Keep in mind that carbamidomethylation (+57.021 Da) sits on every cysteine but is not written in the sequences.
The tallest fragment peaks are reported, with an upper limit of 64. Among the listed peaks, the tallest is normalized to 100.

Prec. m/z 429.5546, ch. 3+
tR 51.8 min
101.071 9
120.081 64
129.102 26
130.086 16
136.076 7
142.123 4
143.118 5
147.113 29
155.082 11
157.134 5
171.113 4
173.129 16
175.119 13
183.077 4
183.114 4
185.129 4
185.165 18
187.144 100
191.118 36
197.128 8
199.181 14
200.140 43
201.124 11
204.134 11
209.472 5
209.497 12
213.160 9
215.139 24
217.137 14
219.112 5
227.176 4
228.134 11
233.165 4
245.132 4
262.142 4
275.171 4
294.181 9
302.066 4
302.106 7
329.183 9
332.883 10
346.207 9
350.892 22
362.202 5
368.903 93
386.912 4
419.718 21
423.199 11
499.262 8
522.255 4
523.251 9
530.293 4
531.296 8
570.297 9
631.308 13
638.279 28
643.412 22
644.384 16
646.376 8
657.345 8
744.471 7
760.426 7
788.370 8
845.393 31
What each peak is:
129.102  y1-H2O
130.086  y1-NH3
147.113  y1
187.144  a2
197.128  b2-H2O
204.134  y2
215.139  b2
275.171  y3
329.183  b3
362.202  y4
423.199  y9++
499.262  y5
570.297  y6
788.370  y8
845.393  y9
Interpretation: TLNIGSMAHSAGK (prob. 99%)
Theoretical neutral mass: 1285.6449 Da
Precursor mass error: -2.3 ppm
Share of listed intensity explained: 31%
Protein match: PTS system mannose-specific EIIAB component (BSQ49_11165, A0A3Q8CAH5)
Location: 256-268
Protein's organism: Liquorilactobacillus hordei
Residues the ladder does not order: T1-L2, S6-M7

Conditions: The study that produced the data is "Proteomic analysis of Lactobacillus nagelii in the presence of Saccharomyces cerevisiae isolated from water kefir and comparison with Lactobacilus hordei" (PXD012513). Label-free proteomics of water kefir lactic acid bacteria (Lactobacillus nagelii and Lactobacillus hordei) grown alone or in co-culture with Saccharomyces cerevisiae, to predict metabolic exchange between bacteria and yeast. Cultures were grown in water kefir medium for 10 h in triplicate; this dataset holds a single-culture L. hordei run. Recorded for this sample: organism: Liquorilactobacillus hordei; strain: TMW 1.1822; material: whole culture cells; treatment: none (single culture); time: 10 hour; medium: water kefir medium. Digestion protease: trypsin. Mass spectrometer Q Exactive HF, fragmentation HCD.